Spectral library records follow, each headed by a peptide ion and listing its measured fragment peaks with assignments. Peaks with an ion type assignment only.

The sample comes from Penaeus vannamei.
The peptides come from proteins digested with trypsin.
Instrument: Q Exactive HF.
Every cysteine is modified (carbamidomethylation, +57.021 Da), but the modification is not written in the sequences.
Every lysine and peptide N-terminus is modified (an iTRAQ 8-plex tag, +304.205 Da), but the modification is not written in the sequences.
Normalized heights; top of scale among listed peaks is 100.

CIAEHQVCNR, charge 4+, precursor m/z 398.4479
```
102.055	9 = imm. E
110.072	100 = imm. H
112.087	7 = imm. R-NH3
133.043	31 = imm. C(cam)
175.120	30 = y(1)
407.188	24 = y(6)++
449.191	15 = y(3)
465.236	16 = b(1)
507.228	9 = y(8)++
548.262	22 = y(4)
659.292	9 = y(5)-NH3
676.320	28 = y(5)
813.377	9 = y(6)
```
Est. probability: 0.99

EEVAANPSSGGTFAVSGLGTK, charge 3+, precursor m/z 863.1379
```
157.098	8 = internal-PS-CO
185.093	6 = internal-PS
434.255	12 = b(1)
451.315	35 = y(1)
487.214	5 = internal-PSSGGT
552.364	19 = y(2)
563.294	15 = b(2)
591.376	6 = y(3)-H2O
609.386	56 = y(3)
662.364	23 = b(3)
722.471	12 = y(4)
733.403	24 = b(4)
779.492	29 = y(5)
804.439	38 = b(5)
848.520	7 = y(6)-H2O
866.524	46 = y(6)
890.484	6 = a(6)
918.482	100 = b(6)
965.596	17 = y(7)
1036.636	10 = y(8)
1102.569	10 = b(8)
1386.670	6 = b(12)-H2O
```
Est. probability: 0.90

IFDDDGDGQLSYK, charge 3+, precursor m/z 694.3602
```
136.076	29 = imm. Y
418.294	59 = b(1)
451.315	100 = y(1)
565.360	17 = b(2)
614.379	28 = y(2)
680.395	13 = b(3)
701.412	37 = y(3)
814.499	11 = y(4)
910.447	10 = b(5)
1267.566	10 = b(9)
```
Est. probability: 0.99

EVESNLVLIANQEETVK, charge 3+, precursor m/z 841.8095
```
101.071	5 = imm. Q
199.180	9 = internal-LI-CO
227.175	8 = internal-LI
243.108	10 = internal-NQ
258.109	5 = internal-QE
314.144	7 = internal-ANQ
434.252	20 = b(1)
451.315	100 = y(1)
533.321	14 = b(2)
550.383	26 = y(2)
651.435	28 = y(3)
662.364	15 = b(3)
749.399	6 = b(4)
762.466	7 = y(4)-H2O
780.475	25 = y(4)
863.439	64 = b(5)
891.505	6 = y(5)-H2O
909.517	26 = y(5)
948.528	6 = a(6)
976.522	79 = b(6)
1020.545	6 = y(6)-NH3
1037.576	6 = y(6)
1075.592	78 = b(7)
1134.589	5 = y(7)-NH3
1151.621	17 = y(7)
1188.675	48 = b(8)
1205.636	7 = y(8)-NH3
1222.656	14 = y(8)
1301.763	13 = b(9)
```
Est. probability: 0.99

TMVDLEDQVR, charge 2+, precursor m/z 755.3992
```
158.093	11 = y(1)-NH3
175.119	67 = y(1)
257.161	12 = y(2)-NH3
274.187	9 = y(2)
385.218	11 = y(3)-NH3
402.246	100 = y(3)
406.259	29 = b(1)
509.307	8 = a(2)
517.273	32 = y(4)
519.287	12 = b(2)-H2O
537.297	26 = b(2)
636.367	15 = b(3)
646.316	9 = y(5)
746.391	33 = p-H2O++
751.396	44 = b(4)
759.399	84 = y(6)
864.485	10 = b(5)
874.426	34 = y(7)
993.522	14 = b(6)
1104.538	34 = y(9)
1108.547	19 = b(7)
```
Est. probability: 0.99